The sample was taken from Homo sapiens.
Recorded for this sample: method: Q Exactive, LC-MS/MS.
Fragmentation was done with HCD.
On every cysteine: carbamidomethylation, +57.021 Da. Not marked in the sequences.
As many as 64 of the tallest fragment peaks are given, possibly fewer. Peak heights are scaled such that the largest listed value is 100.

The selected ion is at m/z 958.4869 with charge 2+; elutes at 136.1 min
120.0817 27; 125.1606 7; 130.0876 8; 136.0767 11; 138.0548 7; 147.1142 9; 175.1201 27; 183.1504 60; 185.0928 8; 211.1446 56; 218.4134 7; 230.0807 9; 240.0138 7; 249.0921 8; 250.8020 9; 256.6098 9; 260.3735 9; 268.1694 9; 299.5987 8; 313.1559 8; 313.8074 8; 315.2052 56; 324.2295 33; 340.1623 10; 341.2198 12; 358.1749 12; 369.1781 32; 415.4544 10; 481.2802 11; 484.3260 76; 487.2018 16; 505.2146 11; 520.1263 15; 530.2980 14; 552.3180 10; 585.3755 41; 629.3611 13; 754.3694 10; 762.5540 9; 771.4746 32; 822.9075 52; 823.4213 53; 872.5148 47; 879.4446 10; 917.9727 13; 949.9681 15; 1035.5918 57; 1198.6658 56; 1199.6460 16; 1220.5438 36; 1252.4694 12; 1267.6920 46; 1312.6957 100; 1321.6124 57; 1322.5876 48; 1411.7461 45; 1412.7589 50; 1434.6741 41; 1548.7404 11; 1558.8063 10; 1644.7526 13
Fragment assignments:
mz,ion
136.0767,imm Y
175.1201,y1+
340.1623,b4-H2O+
358.1749,b4+
484.3260,y4+
487.2018,b5-H2O+
505.2146,b5+
585.3755,y5+
771.4746,y7+
872.5148,y8+
949.9681,prec-NH3++
1035.5918,y9+
1198.6658,y10+
1312.6957,y11+
1558.8063,y13+
Possible sequences:
  AANTM(+15.99)VNYYTSVTPVLR (prob. 99%)
PTMs: oxidation on M5 | Calculated mass: 1914.9509 Da | Mass error: +4.3 ppm | Matched intensity: 34% | Bonds covered: 10 of 16 | From protein: Polypyrimidine tract-binding protein 1 (PTBP1, P26599) | Position in protein: 106-122 | Organism: Homo sapiens | Stretches of unproven order: A1-T4, S11-V12, P14-L16